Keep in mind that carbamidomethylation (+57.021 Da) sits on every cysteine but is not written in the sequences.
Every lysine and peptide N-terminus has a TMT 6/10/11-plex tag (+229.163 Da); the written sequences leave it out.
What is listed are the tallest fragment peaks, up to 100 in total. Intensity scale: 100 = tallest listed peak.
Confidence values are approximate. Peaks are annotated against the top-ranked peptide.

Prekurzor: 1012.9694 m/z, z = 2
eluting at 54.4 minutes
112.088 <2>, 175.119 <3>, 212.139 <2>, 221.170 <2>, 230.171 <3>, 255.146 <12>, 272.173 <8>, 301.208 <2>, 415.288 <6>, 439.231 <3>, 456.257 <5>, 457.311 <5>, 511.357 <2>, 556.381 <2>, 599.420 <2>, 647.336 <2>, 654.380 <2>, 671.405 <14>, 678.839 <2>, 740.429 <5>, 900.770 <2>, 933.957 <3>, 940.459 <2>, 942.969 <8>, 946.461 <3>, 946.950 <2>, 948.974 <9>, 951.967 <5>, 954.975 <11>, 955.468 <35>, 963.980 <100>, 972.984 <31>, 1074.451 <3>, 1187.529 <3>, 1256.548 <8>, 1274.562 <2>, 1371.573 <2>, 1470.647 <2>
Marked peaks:
175.119  y1
272.173  y2
456.257  y4
1074.451  y10
1187.529  y11
301.208  b1
457.311  b2
556.381  b3
671.405  b4
255.146  y2-NH3
439.231  y4-NH3
1256.548  y12-H3PO4
1371.573  y13-H3PO4
1470.647  y14-H3PO4
654.380  b4-NH3
740.429  b5-H3PO4
963.980  p-H3PO4(2+)
112.088  imm. R-NH3
230.171  whole tag
ID: ARVDS[+79.9663]LGGPCCSPSPR [0.98]
Monoisotopic mass: 2023.9172 Da | Precursor error: +3.5 ppm | Share of listed intensity explained: 58% | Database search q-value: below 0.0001

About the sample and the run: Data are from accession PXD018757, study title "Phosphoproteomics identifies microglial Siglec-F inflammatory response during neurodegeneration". Sample origin: Mus musculus. Recorded for this sample: method: TMT labelled, phosphopeptide enrichment, LC-MS/MS. Proteolytic enzyme: trypsin. Fragmentation was done with HCD.